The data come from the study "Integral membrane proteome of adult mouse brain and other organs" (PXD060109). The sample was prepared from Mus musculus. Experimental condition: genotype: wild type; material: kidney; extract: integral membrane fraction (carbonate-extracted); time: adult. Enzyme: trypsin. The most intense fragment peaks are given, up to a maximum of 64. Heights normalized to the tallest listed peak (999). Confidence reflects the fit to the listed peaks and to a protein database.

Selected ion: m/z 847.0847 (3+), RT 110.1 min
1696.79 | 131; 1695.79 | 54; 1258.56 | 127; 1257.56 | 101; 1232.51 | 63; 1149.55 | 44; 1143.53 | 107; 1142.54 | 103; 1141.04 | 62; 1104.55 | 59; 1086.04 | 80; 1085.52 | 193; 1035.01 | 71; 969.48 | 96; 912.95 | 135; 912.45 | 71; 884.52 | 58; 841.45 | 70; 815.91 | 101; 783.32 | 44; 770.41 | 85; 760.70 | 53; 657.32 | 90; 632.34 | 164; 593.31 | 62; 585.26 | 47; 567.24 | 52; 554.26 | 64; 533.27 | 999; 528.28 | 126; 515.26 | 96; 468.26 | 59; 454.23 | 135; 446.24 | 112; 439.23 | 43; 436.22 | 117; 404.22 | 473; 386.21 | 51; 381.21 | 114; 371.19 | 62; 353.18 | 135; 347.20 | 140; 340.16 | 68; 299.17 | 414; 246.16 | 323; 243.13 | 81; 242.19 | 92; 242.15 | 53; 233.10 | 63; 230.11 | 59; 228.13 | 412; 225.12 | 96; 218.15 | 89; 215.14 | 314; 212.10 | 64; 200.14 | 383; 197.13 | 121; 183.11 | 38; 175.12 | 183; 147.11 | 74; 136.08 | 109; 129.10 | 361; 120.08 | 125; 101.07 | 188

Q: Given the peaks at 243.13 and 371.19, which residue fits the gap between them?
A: Gap 128.06: glutamine (Q), residue mass 128.06.

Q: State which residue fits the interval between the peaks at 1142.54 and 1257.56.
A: The gap comes to 115.02. The residue that fits is aspartate (D), residue mass 115.03.

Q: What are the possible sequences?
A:
1. ELQTMLKPGGQVDGDEALEFYAK: 99%

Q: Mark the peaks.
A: 200.14 y2-18; 129.10 y1-18; 215.14 a2; 1085.52 y9; 101.07 immonium Q; 454.23 b4-18; 353.18 b3-18; 912.95 y17^2+ M+1; 1258.56 y11 M+1; 528.28 y4; 120.08 immonium F; 381.21 y3; 136.08 immonium Y; 1142.54 y10; 1257.56 y11; 225.12 b2-18; 657.32 y5; 218.15 y2; 770.41 y6; 243.13 b2; 147.11 y1; 912.45 y17^2+; 841.45 y7; 340.16 PGGQ internal; 212.10 PGG internal; 554.26 PGGQVD internal; 371.19 b3; 1695.79 y16; 439.23 PGGQV internal

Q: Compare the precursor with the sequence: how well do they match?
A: Error in ppm: +0.4 (calculated m/z 847.0843).

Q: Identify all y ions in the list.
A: y1, y2, y3, y4, y5, y6, y7, y9, y10, y11, y16 and y17.

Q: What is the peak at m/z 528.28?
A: What appears at m/z 528.28 is y4, namely the last 4 residues (FYAK), charge 1+.

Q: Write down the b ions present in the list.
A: b2 and b3.